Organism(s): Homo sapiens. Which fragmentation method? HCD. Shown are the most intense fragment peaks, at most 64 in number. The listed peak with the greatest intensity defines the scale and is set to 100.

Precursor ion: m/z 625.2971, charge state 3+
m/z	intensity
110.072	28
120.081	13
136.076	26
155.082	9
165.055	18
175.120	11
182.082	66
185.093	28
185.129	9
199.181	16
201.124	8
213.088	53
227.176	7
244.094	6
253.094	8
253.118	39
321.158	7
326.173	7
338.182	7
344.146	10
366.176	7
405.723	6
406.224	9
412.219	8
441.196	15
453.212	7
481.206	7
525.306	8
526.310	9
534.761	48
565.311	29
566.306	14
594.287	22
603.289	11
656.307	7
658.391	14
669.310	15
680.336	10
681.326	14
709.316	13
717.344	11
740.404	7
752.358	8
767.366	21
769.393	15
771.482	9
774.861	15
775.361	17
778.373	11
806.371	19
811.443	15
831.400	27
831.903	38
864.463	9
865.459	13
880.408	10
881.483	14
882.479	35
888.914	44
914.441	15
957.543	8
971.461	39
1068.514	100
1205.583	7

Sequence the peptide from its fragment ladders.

The precursor, m/z 625.2971 with charge state 3+, has neutral mass 1872.869 Da.

y series, C-terminal residue first, counted from water plus a proton (19.018):
y1 175.120: +156.102 = R
y2 338.182: +163.062 = Y
y4 565.311: +227.129 = possibly A + R, or L/I + N, or Q + V (order not shown)
y5 680.336: +115.025 = D
y6 767.366: +87.030 = S
y7 914.441: +147.075 = F
y8 971.461: +57.020 = G
y9 1068.514: +97.053 = P
y10 1205.583: +137.069 = H
From the last y ion to the whole peptide (MH+): 668.29 = a gap that this step does not resolve

b ladder as read from the N-terminus, with a proton (1.007) as the base:
b2 213.088: +212.081 = possibly D + P (order not shown)
b3 326.173: +113.085 = L/I
b4 441.196: +115.023 = D
b6 669.310: +228.114 = possibly D + L/I, or E + V (order not shown)
b7 806.371: +137.061 = H

So far the sequence reads [gap 212.081]LD[gap 228.114]HPGFSD[gap 227.129]YR, with masses in place of the unread parts. Mass does not tell L from I, so L stands for either.

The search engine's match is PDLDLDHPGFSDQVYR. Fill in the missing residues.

212.081 Da is PD, whose residues add up to 212.080.
228.114 Da is LD, whose residues add up to 228.111.
227.129 Da is QV, whose residues add up to 227.127.
Peptide mass: 1872.864 Da (calculated).

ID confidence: high
Fragment matches: imm. H (110.07) | imm. F (120.08) | imm. Y (136.08) | int(PG) (155.08) | y_1 (175.12) | a_2 (185.09) | b_2 (213.09) | int(DQ) (244.09) | int(DH) (253.09) | y_2-NH3 (321.16) | b_3 (326.17) | y_2 (338.18) | int(DLD) (344.15) | int(LDH) (366.18) | b_4 (441.20) | int(DLDH) (481.21) | y_9++ (534.76) | y_4 (565.31) | y_10-H2O++ (594.29) | y_10++ (603.29) | b_6 (669.31) | y_5 (680.34) | y_12++ (717.34) | y_6 (767.37) | y_13++ (774.86) | y_13++ 13C (775.36) | a_7 (778.37) | b_7 (806.37) | y_14++ (831.40) | y_14++ 13C (831.90) | y_15-NH3++ (880.41) | y_15++ (888.91) | y_7 (914.44) | y_8 (971.46) | y_9 (1068.51) | y_10 (1205.58)